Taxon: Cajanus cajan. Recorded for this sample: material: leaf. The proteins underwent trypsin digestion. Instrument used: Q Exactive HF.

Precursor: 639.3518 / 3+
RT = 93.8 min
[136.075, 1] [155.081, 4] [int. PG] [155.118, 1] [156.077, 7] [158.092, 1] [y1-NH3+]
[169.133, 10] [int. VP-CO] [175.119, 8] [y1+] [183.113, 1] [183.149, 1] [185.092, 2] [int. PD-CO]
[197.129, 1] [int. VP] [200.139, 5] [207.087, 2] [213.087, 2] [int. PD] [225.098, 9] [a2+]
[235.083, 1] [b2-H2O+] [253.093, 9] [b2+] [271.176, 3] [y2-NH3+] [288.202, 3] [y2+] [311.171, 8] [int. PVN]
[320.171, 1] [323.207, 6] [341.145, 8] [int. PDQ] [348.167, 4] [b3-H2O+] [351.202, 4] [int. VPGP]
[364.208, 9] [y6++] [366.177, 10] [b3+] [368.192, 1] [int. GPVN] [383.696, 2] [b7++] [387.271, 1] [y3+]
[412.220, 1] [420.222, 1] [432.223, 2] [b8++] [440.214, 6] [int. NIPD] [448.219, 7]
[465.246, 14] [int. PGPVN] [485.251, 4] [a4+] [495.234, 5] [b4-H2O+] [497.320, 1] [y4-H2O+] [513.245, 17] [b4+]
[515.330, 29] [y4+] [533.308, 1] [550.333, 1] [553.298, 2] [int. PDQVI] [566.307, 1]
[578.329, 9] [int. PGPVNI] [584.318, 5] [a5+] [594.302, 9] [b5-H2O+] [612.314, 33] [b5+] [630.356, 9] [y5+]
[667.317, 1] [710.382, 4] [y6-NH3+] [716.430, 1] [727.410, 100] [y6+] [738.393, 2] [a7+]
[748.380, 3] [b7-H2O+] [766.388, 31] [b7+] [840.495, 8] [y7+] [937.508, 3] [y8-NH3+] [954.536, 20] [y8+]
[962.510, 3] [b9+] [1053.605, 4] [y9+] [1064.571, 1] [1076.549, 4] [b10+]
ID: N[Deamidated]HLFVPGPVNIPDQVIR (confident)
Modifications: deamidation on N1; Calculated mass: 1915.0316 Da; Mass error: +1.0 ppm; Share of listed intensity explained: 91%; Protein: alanine--glyoxylate transaminase (KK1_023265, A0A151T1I8); Position in protein: 10-26; Measured neutral mass: 1915.034 Da